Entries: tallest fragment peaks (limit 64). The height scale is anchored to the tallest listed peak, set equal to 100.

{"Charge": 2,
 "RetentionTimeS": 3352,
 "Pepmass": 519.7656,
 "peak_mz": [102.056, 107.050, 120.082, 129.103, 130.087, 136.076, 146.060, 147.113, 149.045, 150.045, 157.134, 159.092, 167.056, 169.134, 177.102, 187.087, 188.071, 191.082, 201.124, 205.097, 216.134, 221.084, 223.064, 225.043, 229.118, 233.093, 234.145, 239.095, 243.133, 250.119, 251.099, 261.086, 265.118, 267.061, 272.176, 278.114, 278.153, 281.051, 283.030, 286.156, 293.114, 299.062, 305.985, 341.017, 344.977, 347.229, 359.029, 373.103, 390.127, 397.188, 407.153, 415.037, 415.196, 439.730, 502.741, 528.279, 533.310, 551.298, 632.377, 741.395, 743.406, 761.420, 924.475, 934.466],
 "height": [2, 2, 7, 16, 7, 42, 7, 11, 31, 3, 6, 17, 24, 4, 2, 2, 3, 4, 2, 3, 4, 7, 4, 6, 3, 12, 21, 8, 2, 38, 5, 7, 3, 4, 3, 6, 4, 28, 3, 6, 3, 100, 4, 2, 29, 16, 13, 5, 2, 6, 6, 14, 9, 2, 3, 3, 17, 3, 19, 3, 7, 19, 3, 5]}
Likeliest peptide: NYEVWLSK
P(correct): 99%
PTMs: none | Calculated monoisotopic mass: 1037.5182 Da | Error: -1.5 ppm | Backbone bonds with an ion: 7 of 7 | Order not shown by the fragments: none
Annotated peaks: 136.08: imm Y, 250.12: a(2), 234.15: y(2), 632.38: y(5), 761.42: y(6), 159.09: imm W, 533.31: y(4), 129.10: y(1)-18, 347.23: y(3), 147.11: y(1), 415.20: EVW internal, 743.41: y(6)-18, 130.09: y(1)-17, 261.09: b(2)-17, 278.11: b(2), 407.15: b(3), 397.19: EVW-18 internal, 216.13: y(2)-18, 528.28: EVWL internal, 924.48: y(7), 102.06: imm E, 390.13: b(3)-17

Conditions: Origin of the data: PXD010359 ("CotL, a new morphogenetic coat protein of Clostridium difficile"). Derived from Clostridioides difficile 630. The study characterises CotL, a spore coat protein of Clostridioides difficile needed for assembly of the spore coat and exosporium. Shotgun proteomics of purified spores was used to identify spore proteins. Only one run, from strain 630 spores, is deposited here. The sample: strain: 630; material: spores; extract: total spore proteins, urea 8 M. Peptides were produced with trypsin as the protease. MS/MS on Q Exactive HF, fragmentation by HCD.